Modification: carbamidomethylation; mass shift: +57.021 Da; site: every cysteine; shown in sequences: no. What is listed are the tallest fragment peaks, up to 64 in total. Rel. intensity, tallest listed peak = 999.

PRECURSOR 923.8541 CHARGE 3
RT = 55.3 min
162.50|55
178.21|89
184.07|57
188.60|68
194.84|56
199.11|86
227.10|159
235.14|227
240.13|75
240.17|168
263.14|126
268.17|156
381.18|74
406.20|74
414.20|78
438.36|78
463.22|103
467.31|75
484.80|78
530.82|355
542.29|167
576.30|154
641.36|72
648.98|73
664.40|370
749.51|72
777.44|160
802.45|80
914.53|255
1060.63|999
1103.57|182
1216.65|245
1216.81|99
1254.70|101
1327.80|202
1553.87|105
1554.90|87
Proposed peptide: VYEAIVKGENIPEPGIPESFKVLLK
Assignment confidence: fairly confident
Calculated mass: 2768.5364 Da; Explained intensity: 65%; Bonds covered: 7 of 24; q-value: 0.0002; Protein match: DNA-directed RNA polymerase subunit beta (rpoB, P60281); Position in protein: 1093-1117; Organism: Mycolicibacterium smegmatis; Precursor neutral mass: 2768.540 Da
Peaks accounted for:
199.11	int(PE-CO)
227.10	int(PE)
235.14	a2
263.14	b2
268.17	int(PGI)
381.18	int(PEPG)
414.20	int(GENI)
463.22	b4
530.82	y9++
576.30	b5
664.40	y12++
777.44	y14++
1060.63	y9
1103.57	b10
1216.65	b11
1327.80	y12

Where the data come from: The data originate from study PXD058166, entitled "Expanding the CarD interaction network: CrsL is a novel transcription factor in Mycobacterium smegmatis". This sample is of Mycolicibacterium smegmatis origin. Protease: trypsin. Data were collected with HCD fragmentation on Orbitrap Fusion Lumos.